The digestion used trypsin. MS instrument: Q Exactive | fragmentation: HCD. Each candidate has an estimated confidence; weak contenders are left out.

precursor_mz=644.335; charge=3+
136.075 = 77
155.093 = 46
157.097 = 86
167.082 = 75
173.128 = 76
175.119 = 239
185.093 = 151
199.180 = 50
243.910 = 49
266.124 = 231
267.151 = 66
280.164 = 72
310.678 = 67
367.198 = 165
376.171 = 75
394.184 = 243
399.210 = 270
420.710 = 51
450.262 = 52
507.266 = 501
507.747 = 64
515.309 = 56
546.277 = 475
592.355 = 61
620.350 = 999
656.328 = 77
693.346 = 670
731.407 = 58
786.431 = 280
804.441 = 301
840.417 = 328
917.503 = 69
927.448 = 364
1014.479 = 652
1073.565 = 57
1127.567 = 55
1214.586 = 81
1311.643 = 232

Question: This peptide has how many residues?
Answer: A total of 16 residues.

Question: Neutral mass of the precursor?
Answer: 1929.983 Da, i.e. (m/z − 1.00728) × 3.

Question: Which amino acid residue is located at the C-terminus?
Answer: Arginine, R.

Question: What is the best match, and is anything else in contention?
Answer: {"HQQLLPSLSSFFFSHR": 0.99}

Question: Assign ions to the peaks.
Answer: 157.097 [int PS-CO]; 167.082 [int PS-H2O]; 175.119 [y(1)+]; 185.093 [int PS]; 266.124 [b(2)+]; 310.678 [b(5)++]; 376.171 [b(3)-H2O+]; 394.184 [b(3)+]; 399.210 [y(3)+]; 420.710 [y(6)++]; 450.262 [b(8)-H2O++]; 507.266 [b(4)+]; 507.747 [y(8)++]; 546.277 [y(4)+]; 592.355 [a(5)+]; 620.350 [b(5)+]; 656.328 [y(11)++]; 693.346 [y(5)+]; 786.431 [b(7)-H2O+]; 804.441 [b(7)+]; 840.417 [y(6)+]; 927.448 [y(7)+]; 1014.479 [y(8)+]; 1073.565 [b(10)-H2O+]; 1127.567 [y(9)+]; 1214.586 [y(10)+]; 1311.643 [y(11)+]